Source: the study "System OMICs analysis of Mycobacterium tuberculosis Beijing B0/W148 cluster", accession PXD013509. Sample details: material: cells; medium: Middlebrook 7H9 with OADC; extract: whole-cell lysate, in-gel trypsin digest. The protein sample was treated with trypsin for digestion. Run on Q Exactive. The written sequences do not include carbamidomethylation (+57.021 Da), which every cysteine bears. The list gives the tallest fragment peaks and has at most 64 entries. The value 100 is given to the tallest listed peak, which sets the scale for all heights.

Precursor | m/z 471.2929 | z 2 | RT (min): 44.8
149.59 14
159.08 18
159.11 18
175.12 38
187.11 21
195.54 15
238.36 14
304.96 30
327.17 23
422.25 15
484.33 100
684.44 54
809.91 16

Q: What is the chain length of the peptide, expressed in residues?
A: A total of 9 residues.

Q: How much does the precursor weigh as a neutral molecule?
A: Evaluating 2 × (m/z − 1.00728) gives 940.571 Da.

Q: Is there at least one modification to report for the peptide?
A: Negative.

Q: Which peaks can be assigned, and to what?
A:
- 175.12: y1 +R
- 484.33: y4 +PVL
- 684.44: y6 +SI
- 159.08: b2 +AS
- 327.17: b4-H2O
- 187.11: internal-SV

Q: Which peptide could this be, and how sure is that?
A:
#1 ASVSIPVLR, probability 99%